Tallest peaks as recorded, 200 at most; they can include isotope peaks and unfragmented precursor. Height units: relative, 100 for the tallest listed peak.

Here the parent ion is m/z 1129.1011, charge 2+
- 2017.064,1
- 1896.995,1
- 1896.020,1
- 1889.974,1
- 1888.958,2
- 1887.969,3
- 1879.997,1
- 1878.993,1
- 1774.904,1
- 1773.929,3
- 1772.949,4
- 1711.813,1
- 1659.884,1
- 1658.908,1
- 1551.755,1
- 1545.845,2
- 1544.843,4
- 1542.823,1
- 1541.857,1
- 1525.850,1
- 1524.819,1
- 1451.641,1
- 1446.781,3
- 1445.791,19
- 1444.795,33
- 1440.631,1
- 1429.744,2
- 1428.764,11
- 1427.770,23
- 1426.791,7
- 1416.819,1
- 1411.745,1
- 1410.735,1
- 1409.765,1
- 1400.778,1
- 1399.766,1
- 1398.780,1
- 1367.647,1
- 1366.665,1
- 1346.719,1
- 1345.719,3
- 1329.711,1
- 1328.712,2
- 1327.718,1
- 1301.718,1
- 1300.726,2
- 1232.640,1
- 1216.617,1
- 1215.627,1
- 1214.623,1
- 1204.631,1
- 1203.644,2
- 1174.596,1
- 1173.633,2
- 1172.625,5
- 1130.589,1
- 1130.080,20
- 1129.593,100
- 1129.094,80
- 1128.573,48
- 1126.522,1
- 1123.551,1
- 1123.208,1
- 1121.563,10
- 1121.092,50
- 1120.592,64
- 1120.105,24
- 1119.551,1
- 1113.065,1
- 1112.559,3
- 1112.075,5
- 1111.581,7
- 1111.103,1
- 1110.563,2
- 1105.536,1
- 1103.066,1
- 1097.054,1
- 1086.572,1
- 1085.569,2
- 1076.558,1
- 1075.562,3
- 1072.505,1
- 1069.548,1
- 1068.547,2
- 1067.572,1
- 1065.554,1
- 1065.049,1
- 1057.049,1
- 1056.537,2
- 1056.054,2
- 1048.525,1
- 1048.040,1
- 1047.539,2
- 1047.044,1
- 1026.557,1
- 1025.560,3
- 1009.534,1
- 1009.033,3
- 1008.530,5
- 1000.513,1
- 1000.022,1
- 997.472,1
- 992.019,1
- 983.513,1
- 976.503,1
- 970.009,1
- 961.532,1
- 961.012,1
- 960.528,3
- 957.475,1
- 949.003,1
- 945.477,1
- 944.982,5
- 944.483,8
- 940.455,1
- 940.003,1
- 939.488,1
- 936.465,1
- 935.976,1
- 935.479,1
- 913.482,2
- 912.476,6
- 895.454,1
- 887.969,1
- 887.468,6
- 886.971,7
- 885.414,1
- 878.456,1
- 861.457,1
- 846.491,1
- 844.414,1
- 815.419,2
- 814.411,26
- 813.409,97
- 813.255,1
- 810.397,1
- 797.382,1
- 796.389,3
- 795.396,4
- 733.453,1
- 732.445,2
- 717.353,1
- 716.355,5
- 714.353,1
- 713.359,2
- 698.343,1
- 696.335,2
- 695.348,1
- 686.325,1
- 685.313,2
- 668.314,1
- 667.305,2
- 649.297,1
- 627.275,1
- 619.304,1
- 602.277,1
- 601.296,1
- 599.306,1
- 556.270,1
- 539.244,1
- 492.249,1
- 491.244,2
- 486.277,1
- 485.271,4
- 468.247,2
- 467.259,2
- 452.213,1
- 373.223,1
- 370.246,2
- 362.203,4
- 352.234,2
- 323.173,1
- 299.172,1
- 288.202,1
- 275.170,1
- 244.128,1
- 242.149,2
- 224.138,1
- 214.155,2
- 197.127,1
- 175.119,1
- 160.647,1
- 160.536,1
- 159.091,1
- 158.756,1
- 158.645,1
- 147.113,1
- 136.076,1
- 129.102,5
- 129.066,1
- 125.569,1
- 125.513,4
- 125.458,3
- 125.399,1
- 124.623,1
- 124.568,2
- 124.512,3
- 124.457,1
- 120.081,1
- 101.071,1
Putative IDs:
1. QIKN[+0.9840]NNPFKFLVPPQESQK: very high, 99%
Measured neutral mass: 2256.188 Da
Residues whose order the peaks leave open: Q1-I2, P7-F8
Fragment assignments:
147.113	y1
275.170	y2
362.203	y3
491.244	y4
619.304	y5
716.355	y6
813.409	y7
912.476	y8
1025.560	y9
1172.625	y10
1300.726	y11
1544.843	y13
1772.949	y15
886.971	y15²⁺
1887.969	y16
944.483	y16²⁺
1008.530	y17²⁺
242.149	b2
370.246	b3
485.271	b4
599.306	b5
713.359	b6
957.475	b8
1085.569	b9
1232.640	b10
1345.719	b11
1444.795	b12
1541.857	b13
1896.020	b16
992.019	b17²⁺
1056.054	b18²⁺
129.102	y1-H2O
601.296	y5-H2O
602.277	y5-NH3
698.343	y6-H2O
795.396	y7-H2O
796.389	y7-NH3
895.454	y8-NH3
878.456	y15-NH3²⁺
935.479	y16-H2O²⁺
1000.022	y17-NH3²⁺
224.138	b2-H2O
352.234	b3-H2O
467.259	b4-H2O
468.247	b4-NH3
695.348	b6-H2O
696.335	b6-NH3
940.455	b8-NH3
1067.572	b9-H2O
1068.547	b9-NH3
1214.623	b10-H2O
1215.627	b10-NH3
1327.718	b11-H2O
1328.712	b11-NH3
1426.791	b12-H2O
1427.770	b12-NH3
1524.819	b13-NH3
1878.993	b16-NH3
939.488	b16-H2O²⁺
983.513	b17-NH3²⁺
1047.044	b18-H2O²⁺
1047.539	b18-NH3²⁺
101.071	a1
214.155	a2
1120.105	precursor-H2O²⁺
1120.592	precursor-NH3²⁺
1129.094	precursor²⁺
197.127	int. VP
244.128	int. KN[+0.9840]
323.173	int. PPQ
373.223	int. PFK
452.213	int. PPQE
539.244	int. PPQES
667.305	int. PPQESQ
732.445	int. PFKFLV
120.081	imm F
486.277	b4+i
492.249	y4+i
668.314	int. PPQESQ+i
717.353	y6+i
733.453	int. PFKFLV+i
814.411	y7+i
815.419	y7+2i
887.468	y15²⁺+i
887.969	y15²⁺+2i
913.482	y8+i
935.976	y16-H2O²⁺+i
944.982	y16²⁺+i
945.477	y16²⁺+2i
1009.033	y17²⁺+i
1009.534	y17²⁺+2i
1026.557	y9+i
1048.040	b18-NH3²⁺+i
1069.548	b9-NH3+i
1086.572	b9+i
1121.092	precursor-NH3²⁺+i
1129.593	precursor²⁺+i
1173.633	y10+i
1301.718	y11+i
1329.711	b11-NH3+i
1346.719	b11+i
1428.764	b12-NH3+i
1445.791	b12+i
1545.845	y13+i
1879.997	b16-NH3+i
1888.958	y16+i
1889.974	y16+2i

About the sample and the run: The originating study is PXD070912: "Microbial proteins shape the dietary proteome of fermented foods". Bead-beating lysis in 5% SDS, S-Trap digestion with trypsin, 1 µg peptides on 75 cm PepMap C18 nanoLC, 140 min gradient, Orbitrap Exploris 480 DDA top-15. The sample: material: tempeh; extract: SDS lysate, S-Trap tryptic peptides. Cleaved with trypsin. Fragmentation was carried out by HCD, with Orbitrap Exploris 480 as the instrument.